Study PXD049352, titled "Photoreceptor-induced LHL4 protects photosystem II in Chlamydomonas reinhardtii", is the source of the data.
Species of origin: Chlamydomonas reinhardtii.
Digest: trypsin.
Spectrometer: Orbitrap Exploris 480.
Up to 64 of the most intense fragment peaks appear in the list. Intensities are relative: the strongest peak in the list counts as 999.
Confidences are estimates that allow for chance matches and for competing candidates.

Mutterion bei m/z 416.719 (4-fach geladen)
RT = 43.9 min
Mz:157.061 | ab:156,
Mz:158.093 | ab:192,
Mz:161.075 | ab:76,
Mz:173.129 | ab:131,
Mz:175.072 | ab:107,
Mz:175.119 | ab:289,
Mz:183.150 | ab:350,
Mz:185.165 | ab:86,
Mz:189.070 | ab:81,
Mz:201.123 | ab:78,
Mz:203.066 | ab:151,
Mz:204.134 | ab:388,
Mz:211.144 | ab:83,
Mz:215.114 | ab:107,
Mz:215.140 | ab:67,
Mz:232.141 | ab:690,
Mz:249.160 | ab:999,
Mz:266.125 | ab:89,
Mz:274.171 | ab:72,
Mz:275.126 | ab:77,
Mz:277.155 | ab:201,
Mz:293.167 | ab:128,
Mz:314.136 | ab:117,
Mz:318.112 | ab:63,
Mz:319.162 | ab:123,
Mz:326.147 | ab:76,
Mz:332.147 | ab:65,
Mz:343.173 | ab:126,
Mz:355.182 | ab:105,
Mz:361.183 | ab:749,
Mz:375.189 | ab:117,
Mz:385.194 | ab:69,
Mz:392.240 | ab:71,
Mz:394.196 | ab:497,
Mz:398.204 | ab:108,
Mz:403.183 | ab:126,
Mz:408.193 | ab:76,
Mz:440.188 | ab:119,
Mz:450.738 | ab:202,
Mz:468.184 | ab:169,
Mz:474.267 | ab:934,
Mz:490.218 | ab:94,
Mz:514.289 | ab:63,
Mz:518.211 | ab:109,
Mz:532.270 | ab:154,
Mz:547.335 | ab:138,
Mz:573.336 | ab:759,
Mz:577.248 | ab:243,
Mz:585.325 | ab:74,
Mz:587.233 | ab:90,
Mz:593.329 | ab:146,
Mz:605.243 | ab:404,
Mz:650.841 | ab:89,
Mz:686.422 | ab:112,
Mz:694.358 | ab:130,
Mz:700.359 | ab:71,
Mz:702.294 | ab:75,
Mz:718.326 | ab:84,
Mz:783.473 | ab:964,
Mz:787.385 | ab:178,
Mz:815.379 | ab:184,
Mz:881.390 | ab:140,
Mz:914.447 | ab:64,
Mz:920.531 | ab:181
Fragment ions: y1-NH3 (158.093), internal-LS-CO (173.129), internal-SD-CO (175.072), y1 (175.119), internal-PI-CO (183.150), internal-LS (201.123), internal-SD (203.066), internal-PI (211.144), y2-NH3 (215.114), y2 (232.141), a2 (249.160), internal-AGH (266.125), internal-HH (275.126), b2 (277.155), internal-GHH (332.147), y3-H2O (343.173), y3 (361.183), y7++ (392.240), internal-AGHH (403.183), y4 (474.267), y5 (573.336), y11++ (593.329), y12++ (650.841), y6 (686.422), y13++ (694.358), y7 (783.473), b8 (881.390), y8 (920.531)
Candidate sequences:
#1 YLSDAGHHPIVLEGR (prob. 99%)
Modifications: none
Calculated monoisotopic mass: 1662.8478 Da
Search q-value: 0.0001
Source protein: Phytoene dehydrogenase (PDS, Q6J213)
Location: 91-105
Organism: Chlamydomonas reinhardtii
Measured neutral mass: 1662.847 Da
Order not shown by the fragments: Y1-L2, A5-H7